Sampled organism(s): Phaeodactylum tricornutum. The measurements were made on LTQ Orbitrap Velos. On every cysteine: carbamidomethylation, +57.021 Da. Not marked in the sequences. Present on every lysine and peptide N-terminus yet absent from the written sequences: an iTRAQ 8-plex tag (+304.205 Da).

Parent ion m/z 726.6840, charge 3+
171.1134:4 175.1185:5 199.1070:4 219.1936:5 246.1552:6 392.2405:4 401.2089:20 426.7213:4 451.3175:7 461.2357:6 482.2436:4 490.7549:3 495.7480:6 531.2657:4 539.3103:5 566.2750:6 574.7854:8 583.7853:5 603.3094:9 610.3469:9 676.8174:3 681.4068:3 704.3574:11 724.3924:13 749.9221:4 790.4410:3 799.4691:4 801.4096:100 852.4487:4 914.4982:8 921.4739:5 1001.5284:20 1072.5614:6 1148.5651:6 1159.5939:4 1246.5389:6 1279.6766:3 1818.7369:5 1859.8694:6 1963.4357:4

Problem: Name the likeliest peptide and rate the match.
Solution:
1. SFANQS[Phospho]SASLPTVEEAR [98%]

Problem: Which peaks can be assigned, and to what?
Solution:
175.1185	y1
246.1552	y2
603.3094	y5
704.3574	y6
801.4096	y7
401.2089	y7(2+)
914.4982	y8
1001.5284	y9
1072.5614	y10
1159.5939	y11
392.2405	b1
539.3103	b2
610.3469	b3
724.3924	b4
852.4487	b5
921.4739	b6-98
1246.5389	b9-18
171.1134	int PT-28
199.1070	int PT

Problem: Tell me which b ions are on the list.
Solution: b1, b2, b3, b4 and b5.

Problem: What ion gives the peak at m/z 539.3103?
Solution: The ion b2 accounts for m/z 539.3103: the first 2 residues (SF), charge 1+.

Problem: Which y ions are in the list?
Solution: y1, y2, y5, y6, y7, y8, y9, y10 and y11.

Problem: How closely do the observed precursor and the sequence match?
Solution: m/z calculated: 726.6842. Resulting error: -0.3 ppm.